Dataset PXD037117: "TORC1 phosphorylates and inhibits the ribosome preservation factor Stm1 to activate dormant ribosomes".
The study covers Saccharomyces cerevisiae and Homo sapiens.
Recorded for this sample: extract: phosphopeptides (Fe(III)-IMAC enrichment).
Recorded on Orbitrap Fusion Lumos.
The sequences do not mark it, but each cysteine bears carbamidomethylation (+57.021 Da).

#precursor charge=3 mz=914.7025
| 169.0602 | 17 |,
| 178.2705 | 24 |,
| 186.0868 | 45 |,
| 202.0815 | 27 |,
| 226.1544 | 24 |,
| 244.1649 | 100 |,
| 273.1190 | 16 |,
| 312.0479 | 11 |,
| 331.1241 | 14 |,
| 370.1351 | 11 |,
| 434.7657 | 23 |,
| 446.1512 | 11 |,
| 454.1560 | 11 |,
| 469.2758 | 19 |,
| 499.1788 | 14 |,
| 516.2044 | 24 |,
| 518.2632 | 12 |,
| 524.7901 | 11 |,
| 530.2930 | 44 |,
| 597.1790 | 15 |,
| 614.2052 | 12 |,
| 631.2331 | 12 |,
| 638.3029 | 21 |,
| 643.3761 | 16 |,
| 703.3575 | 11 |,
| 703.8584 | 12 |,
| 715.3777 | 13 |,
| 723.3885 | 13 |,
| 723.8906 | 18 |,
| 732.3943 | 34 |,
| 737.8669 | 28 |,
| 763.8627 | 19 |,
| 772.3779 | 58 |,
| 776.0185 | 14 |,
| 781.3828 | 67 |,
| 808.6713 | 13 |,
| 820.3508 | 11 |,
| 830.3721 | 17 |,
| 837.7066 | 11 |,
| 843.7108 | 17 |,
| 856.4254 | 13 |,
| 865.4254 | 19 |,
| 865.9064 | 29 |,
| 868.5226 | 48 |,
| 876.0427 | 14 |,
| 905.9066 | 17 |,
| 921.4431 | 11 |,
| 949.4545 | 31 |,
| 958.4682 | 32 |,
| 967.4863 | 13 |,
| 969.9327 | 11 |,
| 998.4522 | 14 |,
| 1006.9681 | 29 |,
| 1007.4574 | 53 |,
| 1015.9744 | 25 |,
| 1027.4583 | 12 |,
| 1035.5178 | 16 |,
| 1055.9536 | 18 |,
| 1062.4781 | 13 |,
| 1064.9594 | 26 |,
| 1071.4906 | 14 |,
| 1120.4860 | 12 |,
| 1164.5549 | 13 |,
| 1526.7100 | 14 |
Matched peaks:
m/z 244.16: y2+
m/z 530.29: y5+
m/z 643.38: y6+
m/z 868.52: y8+
m/z 434.77: y8++
m/z 1035.52: y9+
m/z 518.26: y9++
m/z 1164.55: y10+
m/z 703.36: y12++
m/z 830.37: y14++
m/z 186.09: b2+
m/z 273.12: b3+
m/z 516.20: b5+
m/z 631.23: b6+
m/z 226.15: y2-H2O+
m/z 469.28: y9-H3PO4++
m/z 638.30: y11-NH3++
m/z 737.87: y13-H3PO4++
m/z 781.38: y14-H3PO4++
m/z 1007.46: y18-H3PO4++
m/z 1064.96: y19-H3PO4++
m/z 169.06: b2-NH3+
m/z 370.14: b4-NH3+
m/z 499.18: b5-NH3+
m/z 614.21: b6-NH3+
m/z 202.08: int NS
m/z 331.12: int SNE
m/z 446.15: int SNED
m/z 703.86: y12++ M+1
Ranked matches:
#1 ANSNEDGES(+79.97)VSS(+79.97)IQES(+79.97)PKISAQPK (confidence 90%)
#2 ANSNEDGES(+79.97)VS(+79.97)SIQES(+79.97)PKISAQPK (confidence 10%)
These differ only in where the modification sits.
Mods: phosphorylation on S9, phosphorylation on S12 and phosphorylation on S16
Elemental formula: C102H171N30O52P3
Calculated monoisotopic mass: 2741.0871 Da
Bonds covered: 12 of 23
Precursor neutral mass: 2741.086 Da
Order taken from the database: A1-N2, N4-E5, G7-V10, S11-S12, I13-Q14, P17-K18, S20-Q22, P23-K24